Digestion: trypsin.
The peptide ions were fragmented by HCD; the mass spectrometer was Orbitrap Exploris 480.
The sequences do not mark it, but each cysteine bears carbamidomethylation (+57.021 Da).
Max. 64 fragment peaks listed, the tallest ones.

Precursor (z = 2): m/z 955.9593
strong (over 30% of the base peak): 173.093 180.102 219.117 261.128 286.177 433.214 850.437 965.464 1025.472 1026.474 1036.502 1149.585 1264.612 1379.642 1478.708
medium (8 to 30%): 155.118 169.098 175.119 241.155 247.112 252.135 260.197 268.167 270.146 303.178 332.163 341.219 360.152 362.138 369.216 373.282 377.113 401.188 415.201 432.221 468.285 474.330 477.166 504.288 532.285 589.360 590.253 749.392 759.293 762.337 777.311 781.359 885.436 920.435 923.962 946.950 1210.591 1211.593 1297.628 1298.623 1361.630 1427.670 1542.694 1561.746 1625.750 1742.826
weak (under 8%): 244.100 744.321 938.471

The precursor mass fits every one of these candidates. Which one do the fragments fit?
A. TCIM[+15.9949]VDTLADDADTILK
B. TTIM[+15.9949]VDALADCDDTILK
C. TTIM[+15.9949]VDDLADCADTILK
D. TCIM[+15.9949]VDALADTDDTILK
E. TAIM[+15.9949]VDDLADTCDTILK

The answer is E. In terms of matched b and y ions, the counts are 4 for A, 4 for B, 4 for C, 5 for D and 18 for E.

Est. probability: 99%
Fragment annotation: 173.093 is b2, 219.117 is int(M[+15.9949]V-CO), 247.112 is int(M[+15.9949]V), 260.197 is y2, 261.128 is int(IM[+15.9949]), 268.167 is b3-H2O, 286.177 is b3, 332.163 is int(AIM[+15.9949]), 362.138 is int(M[+15.9949]VD), 369.216 is b4-CH4SO, 373.282 is y3, 377.113 is int(DTC), 415.201 is b4-H2O, 433.214 is b4, 468.285 is b5-CH4SO, 474.330 is y4, 477.166 is int(M[+15.9949]VDD), 504.288 is a5, 532.285 is b5, 589.360 is y5, 744.321 is b7-H2O, 749.392 is y6, 762.337 is b7, 850.437 is y7, 923.962 is precursor-CH4SO++, 946.950 is precursor-H2O++, 965.464 is y8, 1036.502 is y9, 1149.585 is y10, 1264.612 is y11, 1361.630 is y12-H2O, 1379.642 is y12, 1478.708 is y13, 1561.746 is y14-CH4SO, 1625.750 is y14